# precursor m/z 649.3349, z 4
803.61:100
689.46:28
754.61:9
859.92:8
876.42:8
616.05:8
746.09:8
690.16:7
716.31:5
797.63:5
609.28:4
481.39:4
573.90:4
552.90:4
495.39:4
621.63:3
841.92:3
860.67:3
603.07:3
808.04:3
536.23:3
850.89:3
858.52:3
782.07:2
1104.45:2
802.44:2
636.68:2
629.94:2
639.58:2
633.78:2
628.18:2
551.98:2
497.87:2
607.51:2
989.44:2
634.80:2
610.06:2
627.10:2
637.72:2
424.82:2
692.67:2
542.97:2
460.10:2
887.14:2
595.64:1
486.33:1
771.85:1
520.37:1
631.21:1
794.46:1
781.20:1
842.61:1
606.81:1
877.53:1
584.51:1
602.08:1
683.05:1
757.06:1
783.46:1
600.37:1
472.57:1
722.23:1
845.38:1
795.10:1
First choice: ADFDAKDLIDLFQQNLDLDKEK, 90%
Monoisotopic mass: 2593.2912 Da | Cleavages seen: 6 of 21 | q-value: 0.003 | Observed mass: 2593.310 Da | Order not fixed by the main ion series: A1-F3, D4-L8, F12-Q13, Q14-K22
Assignments:
495.39 → b9^2
551.98 → y9^2
552.90 → b10^2
609.28 → b11^2
689.46 → y11^2
746.09 → y12^2
754.61 → y19^3
803.61 → y13^2
859.92 → y14^2
876.42 → b8
877.53 → b8 iso1
1104.45 → b10

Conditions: The study covers Bathymodiolus thermophilus and Bathymodiolus azoricus. Recorded for this sample: material: gill tissue. The proteins had been digested by trypsin. MS2 resolution: low (0.5 m/z tolerance).